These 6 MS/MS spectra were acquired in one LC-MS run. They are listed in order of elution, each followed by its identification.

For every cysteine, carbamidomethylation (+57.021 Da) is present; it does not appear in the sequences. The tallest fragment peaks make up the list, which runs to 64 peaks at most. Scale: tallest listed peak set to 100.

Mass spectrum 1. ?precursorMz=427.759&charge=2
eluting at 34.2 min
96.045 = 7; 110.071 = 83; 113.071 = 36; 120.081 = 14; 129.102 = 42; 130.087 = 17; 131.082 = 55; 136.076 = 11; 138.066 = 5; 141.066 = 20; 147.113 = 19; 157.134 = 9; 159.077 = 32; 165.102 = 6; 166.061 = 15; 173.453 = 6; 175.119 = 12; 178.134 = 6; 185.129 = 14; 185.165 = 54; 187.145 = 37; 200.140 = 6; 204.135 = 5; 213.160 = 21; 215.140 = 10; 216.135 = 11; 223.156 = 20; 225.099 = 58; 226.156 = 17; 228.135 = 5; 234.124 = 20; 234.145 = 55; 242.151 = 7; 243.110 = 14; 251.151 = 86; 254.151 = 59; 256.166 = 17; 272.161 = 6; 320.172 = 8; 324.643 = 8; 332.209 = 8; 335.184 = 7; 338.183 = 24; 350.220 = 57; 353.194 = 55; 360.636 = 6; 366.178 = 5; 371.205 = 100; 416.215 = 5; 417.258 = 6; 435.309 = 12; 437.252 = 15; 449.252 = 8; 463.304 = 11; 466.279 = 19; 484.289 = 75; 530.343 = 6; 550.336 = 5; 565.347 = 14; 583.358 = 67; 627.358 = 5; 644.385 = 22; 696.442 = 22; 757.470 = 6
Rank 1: GTLVLHSK
Confidence: 99%
Competing matches: none close
Neutral mass: 853.503 Da
Fragment assignments:
96.045 = 7 ?; 110.071 = 83 immonium H; 113.071 = 36 ?; 120.081 = 14 ?; 129.102 = 42 y1-H2O; 130.087 = 17 y1-NH3; 131.082 = 55 a2; 136.076 = 11 ?; 138.066 = 5 ?; 141.066 = 20 b2-H2O; 147.113 = 19 y1; 157.134 = 9 ?; 159.077 = 32 b2; 165.102 = 6 ?; 166.061 = 15 ?; 173.453 = 6 ?; 175.119 = 12 ?; 178.134 = 6 ?; 185.129 = 14 ?; 185.165 = 54 internal-LV-CO; 187.145 = 37 internal-TL-CO; 200.140 = 6 ?; 204.135 = 5 ?; 213.160 = 21 internal-LV; 215.140 = 10 internal-TL; 216.135 = 11 y2-H2O; 223.156 = 20 internal-LH-CO; 225.099 = 58 internal-HS; 226.156 = 17 ?; 228.135 = 5 ?; 234.124 = 20 ?; 234.145 = 55 y2; 242.151 = 7 ?; 243.110 = 14 ?; 251.151 = 86 internal-LH; 254.151 = 59 b3-H2O; 256.166 = 17 ?; 272.161 = 6 b3; 320.172 = 8 internal-LHS-H2O; 324.643 = 8 ?; 332.209 = 8 ?; 335.184 = 7 ?; 338.183 = 24 internal-LHS; 350.220 = 57 internal-VLH; 353.194 = 55 y3-H2O; 360.636 = 6 ?; 366.178 = 5 ?; 371.205 = 100 y3; 416.215 = 5 ?; 417.258 = 6 ?; 435.309 = 12 ?; 437.252 = 15 internal-VLHS; 449.252 = 8 ?; 463.304 = 11 internal-LVLH; 466.279 = 19 y4-H2O; 484.289 = 75 y4; 530.343 = 6 ?; 550.336 = 5 ?; 565.347 = 14 y5-H2O; 583.358 = 67 y5; 627.358 = 5 ?; 644.385 = 22 ?; 696.442 = 22 y6; 757.470 = 6 ?

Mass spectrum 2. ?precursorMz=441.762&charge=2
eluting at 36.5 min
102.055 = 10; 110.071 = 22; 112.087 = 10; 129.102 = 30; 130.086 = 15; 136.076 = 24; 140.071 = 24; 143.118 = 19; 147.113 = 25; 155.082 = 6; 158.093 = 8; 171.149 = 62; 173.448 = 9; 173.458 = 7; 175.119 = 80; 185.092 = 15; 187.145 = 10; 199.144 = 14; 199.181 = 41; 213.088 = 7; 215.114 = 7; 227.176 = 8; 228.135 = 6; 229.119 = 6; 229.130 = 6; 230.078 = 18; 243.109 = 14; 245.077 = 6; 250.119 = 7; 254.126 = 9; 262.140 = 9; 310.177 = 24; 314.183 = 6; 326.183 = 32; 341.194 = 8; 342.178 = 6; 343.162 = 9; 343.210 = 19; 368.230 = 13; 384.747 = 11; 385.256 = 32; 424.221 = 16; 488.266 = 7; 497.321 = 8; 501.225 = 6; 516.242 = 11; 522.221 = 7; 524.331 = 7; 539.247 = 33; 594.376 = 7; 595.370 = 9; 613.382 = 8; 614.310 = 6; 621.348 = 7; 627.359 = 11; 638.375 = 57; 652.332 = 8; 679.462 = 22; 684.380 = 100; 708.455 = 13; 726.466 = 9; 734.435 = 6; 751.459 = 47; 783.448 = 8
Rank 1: VVGGGAVPAR
Confidence: 99%
Competing matches: none close
Neutral mass: 881.509 Da
Fragment assignments:
102.055 = 10 ?; 110.071 = 22 ?; 112.087 = 10 immonium R-NH3; 129.102 = 30 ?; 130.086 = 15 ?; 136.076 = 24 ?; 140.071 = 24 ?; 143.118 = 19 ?; 147.113 = 25 ?; 155.082 = 6 ?; 158.093 = 8 y1-NH3; 171.149 = 62 a2; 173.448 = 9 ?; 173.458 = 7 ?; 175.119 = 80 y1; 185.092 = 15 ?; 187.145 = 10 ?; 199.144 = 14 b2; 199.181 = 41 ?; 213.088 = 7 ?; 215.114 = 7 ?; 227.176 = 8 ?; 228.135 = 6 internal-GAV; 229.119 = 6 ?; 229.130 = 6 y2-NH3; 230.078 = 18 ?; 243.109 = 14 internal-GGGA; 245.077 = 6 ?; 250.119 = 7 ?; 254.126 = 9 ?; 262.140 = 9 ?; 310.177 = 24 ?; 314.183 = 6 y7++; 326.183 = 32 y3-NH3; 341.194 = 8 ?; 342.178 = 6 ?; 343.162 = 9 ?; 343.210 = 19 y3; 368.230 = 13 ?; 384.747 = 11 ?; 385.256 = 32 ?; 424.221 = 16 ?; 488.266 = 7 ?; 497.321 = 8 ?; 501.225 = 6 ?; 516.242 = 11 ?; 522.221 = 7 ?; 524.331 = 7 ?; 539.247 = 33 ?; 594.376 = 7 ?; 595.370 = 9 ?; 613.382 = 8 ?; 614.310 = 6 ?; 621.348 = 7 ?; 627.359 = 11 y7; 638.375 = 57 ?; 652.332 = 8 ?; 679.462 = 22 ?; 684.380 = 100 y8; 708.455 = 13 ?; 726.466 = 9 ?; 734.435 = 6 ?; 751.459 = 47 ?; 783.448 = 8 y9

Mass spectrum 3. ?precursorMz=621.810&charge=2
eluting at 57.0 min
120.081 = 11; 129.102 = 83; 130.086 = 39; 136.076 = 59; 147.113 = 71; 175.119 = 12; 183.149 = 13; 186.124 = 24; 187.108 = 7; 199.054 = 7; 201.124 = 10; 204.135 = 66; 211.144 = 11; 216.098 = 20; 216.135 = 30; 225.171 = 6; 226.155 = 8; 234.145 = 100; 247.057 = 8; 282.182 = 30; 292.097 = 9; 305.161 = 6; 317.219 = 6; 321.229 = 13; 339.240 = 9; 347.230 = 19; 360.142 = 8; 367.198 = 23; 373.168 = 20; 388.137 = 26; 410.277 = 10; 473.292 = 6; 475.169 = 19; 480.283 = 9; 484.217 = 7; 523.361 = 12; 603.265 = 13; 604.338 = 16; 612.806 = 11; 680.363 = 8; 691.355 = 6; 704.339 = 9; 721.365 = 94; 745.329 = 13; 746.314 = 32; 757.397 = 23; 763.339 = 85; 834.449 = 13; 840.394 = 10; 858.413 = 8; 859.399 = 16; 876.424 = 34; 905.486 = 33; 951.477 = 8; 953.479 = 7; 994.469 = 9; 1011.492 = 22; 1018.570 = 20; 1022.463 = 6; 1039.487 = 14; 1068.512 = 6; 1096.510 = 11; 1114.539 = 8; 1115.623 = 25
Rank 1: QSERFDLYGK
Confidence: 99%
Competing matches: none close
Neutral mass: 1241.605 Da
Fragment assignments:
120.081 = 11 immonium F; 129.102 = 83 y1-H2O; 130.086 = 39 y1-NH3; 136.076 = 59 immonium Y; 147.113 = 71 y1; 175.119 = 12 ?; 183.149 = 13 ?; 186.124 = 24 y2-H2O; 187.108 = 7 y2-NH3; 199.054 = 7 ?; 201.124 = 10 ?; 204.135 = 66 y2; 211.144 = 11 ?; 216.098 = 20 b2; 216.135 = 30 ?; 225.171 = 6 ?; 226.155 = 8 ?; 234.145 = 100 ?; 247.057 = 8 ?; 282.182 = 30 ?; 292.097 = 9 ?; 305.161 = 6 ?; 317.219 = 6 ?; 321.229 = 13 ?; 339.240 = 9 ?; 347.230 = 19 ?; 360.142 = 8 ?; 367.198 = 23 y3; 373.168 = 20 b6-H2O++; 388.137 = 26 ?; 410.277 = 10 ?; 473.292 = 6 ?; 475.169 = 19 ?; 480.283 = 9 y4; 484.217 = 7 b4-NH3; 523.361 = 12 ?; 603.265 = 13 ?; 604.338 = 16 ?; 612.806 = 11 prec-H2O++; 680.363 = 8 ?; 691.355 = 6 ?; 704.339 = 9 ?; 721.365 = 94 ?; 745.329 = 13 b6-H2O; 746.314 = 32 b6-NH3; 757.397 = 23 ?; 763.339 = 85 b6; 834.449 = 13 ?; 840.394 = 10 ?; 858.413 = 8 b7-H2O; 859.399 = 16 b7-NH3; 876.424 = 34 b7; 905.486 = 33 ?; 951.477 = 8 ?; 953.479 = 7 ?; 994.469 = 9 ?; 1011.492 = 22 a8; 1018.570 = 20 ?; 1022.463 = 6 b8-NH3; 1039.487 = 14 b8; 1068.512 = 6 a9; 1096.510 = 11 b9; 1114.539 = 8 ?; 1115.623 = 25 ?
Likely also present: KPIAIPGTYQR (2+, m/z 622.36): y1 175.12, b2 226.16, b3 339.24, b4 410.28, b5 523.36, y6 721.37, y7 834.45, y8 905.49, y9 1018.57, y10 1115.62

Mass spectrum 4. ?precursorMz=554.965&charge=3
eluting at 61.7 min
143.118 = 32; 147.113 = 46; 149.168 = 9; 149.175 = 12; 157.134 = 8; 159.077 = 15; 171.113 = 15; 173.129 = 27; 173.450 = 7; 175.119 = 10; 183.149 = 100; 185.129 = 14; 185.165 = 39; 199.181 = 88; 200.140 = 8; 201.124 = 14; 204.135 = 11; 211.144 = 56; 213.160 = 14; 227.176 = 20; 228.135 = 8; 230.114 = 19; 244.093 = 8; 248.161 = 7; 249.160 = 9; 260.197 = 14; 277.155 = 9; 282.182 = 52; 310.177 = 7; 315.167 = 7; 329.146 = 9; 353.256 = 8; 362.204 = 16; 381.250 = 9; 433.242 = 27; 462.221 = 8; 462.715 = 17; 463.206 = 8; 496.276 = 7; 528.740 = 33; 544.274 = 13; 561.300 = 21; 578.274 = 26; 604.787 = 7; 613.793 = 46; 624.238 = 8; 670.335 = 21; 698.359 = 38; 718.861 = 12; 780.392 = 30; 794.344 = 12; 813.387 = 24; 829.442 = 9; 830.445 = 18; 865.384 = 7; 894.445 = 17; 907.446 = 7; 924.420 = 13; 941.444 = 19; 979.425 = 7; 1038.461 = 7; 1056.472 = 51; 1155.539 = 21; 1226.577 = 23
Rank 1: IIPLAVDQDHQAGGTK
Confidence: 99%
Competing matches: none close
Neutral mass: 1661.873 Da
Fragment assignments:
143.118 = 32 internal-AV-CO; 147.113 = 46 y1; 149.168 = 9 ?; 149.175 = 12 ?; 157.134 = 8 internal-LA-CO; 159.077 = 15 internal-GT; 171.113 = 15 internal-AV; 173.129 = 27 ?; 173.450 = 7 ?; 175.119 = 10 ?; 183.149 = 100 internal-IP-CO; 185.129 = 14 internal-LA; 185.165 = 39 ?; 199.181 = 88 a2; 200.140 = 8 ?; 201.124 = 14 ?; 204.135 = 11 ?; 211.144 = 56 internal-IP; 213.160 = 14 ?; 227.176 = 20 b2; 228.135 = 8 ?; 230.114 = 19 ?; 244.093 = 8 internal-DQ; 248.161 = 7 y2; 249.160 = 9 ?; 260.197 = 14 ?; 277.155 = 9 ?; 282.182 = 52 internal-PLA; 310.177 = 7 ?; 315.167 = 7 ?; 329.146 = 9 ?; 353.256 = 8 ?; 362.204 = 16 y4; 381.250 = 9 internal-PLAV; 433.242 = 27 y5; 462.221 = 8 y9-H2O++; 462.715 = 17 y9-NH3++; 463.206 = 8 ?; 496.276 = 7 internal-PLAVD; 528.740 = 33 y10++; 544.274 = 13 y6-NH3; 561.300 = 21 y6; 578.274 = 26 y11++; 604.787 = 7 y12-H2O++; 613.793 = 46 y12++; 624.238 = 8 ?; 670.335 = 21 y13++; 698.359 = 38 y7; 718.861 = 12 y14++; 780.392 = 30 ?; 794.344 = 12 ?; 813.387 = 24 y8; 829.442 = 9 ?; 830.445 = 18 ?; 865.384 = 7 ?; 894.445 = 17 ?; 907.446 = 7 ?; 924.420 = 13 y9-NH3; 941.444 = 19 y9; 979.425 = 7 ?; 1038.461 = 7 y10-H2O; 1056.472 = 51 y10; 1155.539 = 21 y11; 1226.577 = 23 y12

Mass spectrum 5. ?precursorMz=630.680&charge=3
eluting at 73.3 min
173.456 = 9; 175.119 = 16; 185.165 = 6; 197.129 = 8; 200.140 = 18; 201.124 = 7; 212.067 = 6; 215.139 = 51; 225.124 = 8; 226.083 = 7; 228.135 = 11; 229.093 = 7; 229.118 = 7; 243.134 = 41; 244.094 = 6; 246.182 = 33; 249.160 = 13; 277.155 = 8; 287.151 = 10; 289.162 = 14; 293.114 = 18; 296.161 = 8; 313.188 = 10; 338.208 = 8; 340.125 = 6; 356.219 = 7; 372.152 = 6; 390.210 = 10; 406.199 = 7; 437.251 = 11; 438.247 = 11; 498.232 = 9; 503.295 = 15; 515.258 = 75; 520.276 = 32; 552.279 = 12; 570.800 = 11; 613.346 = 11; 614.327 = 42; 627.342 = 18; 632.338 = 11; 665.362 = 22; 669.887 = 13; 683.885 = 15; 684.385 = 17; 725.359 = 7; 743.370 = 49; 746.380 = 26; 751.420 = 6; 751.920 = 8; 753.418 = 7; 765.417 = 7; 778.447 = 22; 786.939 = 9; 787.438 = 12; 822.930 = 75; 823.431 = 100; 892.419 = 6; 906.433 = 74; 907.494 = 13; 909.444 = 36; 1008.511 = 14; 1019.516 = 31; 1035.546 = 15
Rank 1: FRNPVRPGDTLIYDVK
Confidence: 90%
Competing matches: none close
Neutral mass: 1889.018 Da
Fragment assignments:
173.456 = 9 ?; 175.119 = 16 ?; 185.165 = 6 ?; 197.129 = 8 ?; 200.140 = 18 ?; 201.124 = 7 ?; 212.067 = 6 ?; 215.139 = 51 ?; 225.124 = 8 ?; 226.083 = 7 ?; 228.135 = 11 ?; 229.093 = 7 ?; 229.118 = 7 ?; 243.134 = 41 ?; 244.094 = 6 ?; 246.182 = 33 y2; 249.160 = 13 ?; 277.155 = 8 ?; 287.151 = 10 b2-NH3; 289.162 = 14 ?; 293.114 = 18 ?; 296.161 = 8 ?; 313.188 = 10 ?; 338.208 = 8 ?; 340.125 = 6 ?; 356.219 = 7 ?; 372.152 = 6 ?; 390.210 = 10 ?; 406.199 = 7 ?; 437.251 = 11 ?; 438.247 = 11 ?; 498.232 = 9 ?; 503.295 = 15 ?; 515.258 = 75 ?; 520.276 = 32 b9++; 552.279 = 12 ?; 570.800 = 11 b10++; 613.346 = 11 ?; 614.327 = 42 ?; 627.342 = 18 b11++; 632.338 = 11 ?; 665.362 = 22 ?; 669.887 = 13 ?; 683.885 = 15 b12++; 684.385 = 17 b12++ isotope; 725.359 = 7 ?; 743.370 = 49 ?; 746.380 = 26 ?; 751.420 = 6 ?; 751.920 = 8 ?; 753.418 = 7 b6-NH3; 765.417 = 7 b13++; 778.447 = 22 ?; 786.939 = 9 ?; 787.438 = 12 ?; 822.930 = 75 b14++; 823.431 = 100 b14++ isotope; 892.419 = 6 ?; 906.433 = 74 ?; 907.494 = 13 b8-NH3; 909.444 = 36 ?; 1008.511 = 14 ?; 1019.516 = 31 ?; 1035.546 = 15 ?

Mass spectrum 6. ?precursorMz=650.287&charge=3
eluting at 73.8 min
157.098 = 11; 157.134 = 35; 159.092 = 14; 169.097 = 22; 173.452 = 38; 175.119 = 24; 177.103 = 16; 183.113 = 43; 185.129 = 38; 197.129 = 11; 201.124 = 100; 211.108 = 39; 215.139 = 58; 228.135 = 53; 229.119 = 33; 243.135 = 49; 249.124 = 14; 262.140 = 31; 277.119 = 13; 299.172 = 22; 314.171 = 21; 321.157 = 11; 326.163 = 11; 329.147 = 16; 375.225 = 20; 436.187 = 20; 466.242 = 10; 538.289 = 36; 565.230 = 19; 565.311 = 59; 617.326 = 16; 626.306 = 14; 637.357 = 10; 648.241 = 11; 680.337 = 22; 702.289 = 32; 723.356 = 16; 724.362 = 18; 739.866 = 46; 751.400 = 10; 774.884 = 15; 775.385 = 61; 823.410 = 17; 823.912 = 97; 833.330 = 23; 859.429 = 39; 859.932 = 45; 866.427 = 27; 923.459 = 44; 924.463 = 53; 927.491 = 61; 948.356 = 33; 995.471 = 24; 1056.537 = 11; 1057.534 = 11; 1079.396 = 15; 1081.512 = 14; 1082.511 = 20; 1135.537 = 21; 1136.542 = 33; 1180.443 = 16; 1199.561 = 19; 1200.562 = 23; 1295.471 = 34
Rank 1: VQALEIDTMDMHECEK
Confidence: 99%
Competing matches: none close
Neutral mass: 1947.839 Da
Fragment assignments:
157.098 = 11 ?; 157.134 = 35 ?; 159.092 = 14 ?; 169.097 = 22 ?; 173.452 = 38 ?; 175.119 = 24 ?; 177.103 = 16 ?; 183.113 = 43 ?; 185.129 = 38 ?; 197.129 = 11 ?; 201.124 = 100 ?; 211.108 = 39 b2-NH3; 215.139 = 58 ?; 228.135 = 53 b2; 229.119 = 33 ?; 243.135 = 49 ?; 249.124 = 14 ?; 262.140 = 31 ?; 277.119 = 13 ?; 299.172 = 22 b3; 314.171 = 21 ?; 321.157 = 11 ?; 326.163 = 11 ?; 329.147 = 16 ?; 375.225 = 20 ?; 436.187 = 20 y3; 466.242 = 10 ?; 538.289 = 36 ?; 565.230 = 19 y4; 565.311 = 59 ?; 617.326 = 16 ?; 626.306 = 14 ?; 637.357 = 10 b6-NH3; 648.241 = 11 y10++; 680.337 = 22 ?; 702.289 = 32 y5; 723.356 = 16 ?; 724.362 = 18 ?; 739.866 = 46 ?; 751.400 = 10 b7-H2O; 774.884 = 15 ?; 775.385 = 61 ?; 823.410 = 17 ?; 823.912 = 97 ?; 833.330 = 23 y6; 859.429 = 39 ?; 859.932 = 45 ?; 866.427 = 27 ?; 923.459 = 44 ?; 924.463 = 53 ?; 927.491 = 61 ?; 948.356 = 33 y7; 995.471 = 24 ?; 1056.537 = 11 ?; 1057.534 = 11 ?; 1079.396 = 15 y8; 1081.512 = 14 ?; 1082.511 = 20 ?; 1135.537 = 21 ?; 1136.542 = 33 ?; 1180.443 = 16 y9; 1199.561 = 19 ?; 1200.562 = 23 ?; 1295.471 = 34 y10
Likely also present: VGFEDNVYIDK (2+, m/z 649.82): b2 157.10, y2 262.14, y3 375.23, y4 538.29, y7 866.43, y8 995.47, y10 1199.56

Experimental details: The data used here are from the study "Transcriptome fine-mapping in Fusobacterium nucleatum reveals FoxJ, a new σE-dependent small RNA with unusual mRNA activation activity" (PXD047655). The sample derives from Fusobacterium nucleatum subsp. nucleatum ATCC 23726. Sample conditions: strain: ATCC 23726; material: cells; genome: NZ_CP028109.1. Protease for the digest: trypsin. Fragmentation was carried out by HCD, with Orbitrap Fusion as the instrument.